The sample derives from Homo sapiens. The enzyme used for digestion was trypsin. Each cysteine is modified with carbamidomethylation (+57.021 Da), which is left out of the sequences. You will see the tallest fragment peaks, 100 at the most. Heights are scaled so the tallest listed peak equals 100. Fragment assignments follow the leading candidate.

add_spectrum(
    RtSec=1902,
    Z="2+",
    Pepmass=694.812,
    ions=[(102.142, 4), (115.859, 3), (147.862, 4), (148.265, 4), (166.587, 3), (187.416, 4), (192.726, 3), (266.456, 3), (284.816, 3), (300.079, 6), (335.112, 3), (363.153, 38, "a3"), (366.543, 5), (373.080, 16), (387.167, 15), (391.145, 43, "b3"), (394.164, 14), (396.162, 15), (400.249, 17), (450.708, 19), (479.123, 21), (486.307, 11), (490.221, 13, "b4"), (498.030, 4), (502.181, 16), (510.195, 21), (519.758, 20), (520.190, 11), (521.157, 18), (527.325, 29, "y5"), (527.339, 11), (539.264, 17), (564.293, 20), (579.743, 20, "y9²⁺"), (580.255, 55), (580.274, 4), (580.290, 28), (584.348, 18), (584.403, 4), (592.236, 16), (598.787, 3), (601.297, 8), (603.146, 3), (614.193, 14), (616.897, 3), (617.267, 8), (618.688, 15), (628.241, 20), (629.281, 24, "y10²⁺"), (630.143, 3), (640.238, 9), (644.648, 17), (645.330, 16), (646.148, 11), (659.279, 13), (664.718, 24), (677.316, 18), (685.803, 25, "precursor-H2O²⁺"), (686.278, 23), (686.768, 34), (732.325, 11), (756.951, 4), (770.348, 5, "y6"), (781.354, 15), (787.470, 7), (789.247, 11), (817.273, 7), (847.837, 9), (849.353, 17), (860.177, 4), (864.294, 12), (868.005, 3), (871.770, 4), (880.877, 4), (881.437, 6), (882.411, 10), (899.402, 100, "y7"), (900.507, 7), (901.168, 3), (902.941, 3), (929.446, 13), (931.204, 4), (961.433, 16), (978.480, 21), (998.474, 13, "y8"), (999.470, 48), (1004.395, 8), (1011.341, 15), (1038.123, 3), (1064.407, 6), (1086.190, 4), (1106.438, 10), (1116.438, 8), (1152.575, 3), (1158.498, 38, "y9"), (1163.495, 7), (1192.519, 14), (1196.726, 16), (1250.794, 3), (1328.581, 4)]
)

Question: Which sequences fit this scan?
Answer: MVCVEY[Phospho]PGVVR, probability 99%